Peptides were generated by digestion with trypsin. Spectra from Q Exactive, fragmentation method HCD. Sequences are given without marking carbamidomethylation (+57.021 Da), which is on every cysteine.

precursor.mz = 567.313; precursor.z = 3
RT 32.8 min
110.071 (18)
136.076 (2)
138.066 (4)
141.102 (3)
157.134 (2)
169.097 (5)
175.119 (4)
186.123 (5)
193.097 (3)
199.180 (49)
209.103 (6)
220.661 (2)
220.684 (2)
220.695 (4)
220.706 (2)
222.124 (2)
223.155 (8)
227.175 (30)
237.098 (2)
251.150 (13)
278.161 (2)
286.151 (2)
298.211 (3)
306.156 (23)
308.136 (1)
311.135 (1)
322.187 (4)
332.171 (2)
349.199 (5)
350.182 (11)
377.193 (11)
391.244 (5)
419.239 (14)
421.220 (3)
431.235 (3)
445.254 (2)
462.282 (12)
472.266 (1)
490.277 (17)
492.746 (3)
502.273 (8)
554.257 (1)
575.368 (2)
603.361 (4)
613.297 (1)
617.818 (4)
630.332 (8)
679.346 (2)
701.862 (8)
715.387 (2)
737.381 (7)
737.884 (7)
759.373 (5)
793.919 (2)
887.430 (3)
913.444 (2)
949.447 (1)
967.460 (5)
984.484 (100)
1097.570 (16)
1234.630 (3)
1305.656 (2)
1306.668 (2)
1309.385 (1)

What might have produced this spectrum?
1) ILAPAHLPQEQAQQR - 99%

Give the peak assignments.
[(175.119, "y1 +R"), (431.235, "y3 +QQ"), (502.273, "y4 +A"), (630.332, "y5 +Q"), (759.373, "y6 +E"), (887.430, "y7 +Q"), (984.484, "y8 +P"), (492.746, "y8^2"), (1097.570, "y9 +L"), (1234.630, "y10 +H"), (617.818, "y10^2"), (1305.656, "y11 +A"), (701.862, "y12^2 +P"), (737.381, "y13^2 +A"), (793.919, "y14^2 +L"), (227.175, "b2 +IL"), (298.211, "b3 +A"), (603.361, "b6 +PAH"), (286.151, "y2-NH3"), (967.460, "y8-NH3"), (199.180, "a2"), (575.368, "a6"), (141.102, "int AP-CO"), (169.097, "int AP"), (209.103, "int AH"), (223.155, "int HL-CO"), (251.150, "int HL"), (306.156, "int PAH"), (322.187, "int AHL"), (377.193, "int APAH"), (419.239, "int PAHL"), (554.257, "int PQEQA"), (110.071, "Imm-H"), (737.884, "y13^2 isotope"), (1306.668, "y11 isotope")]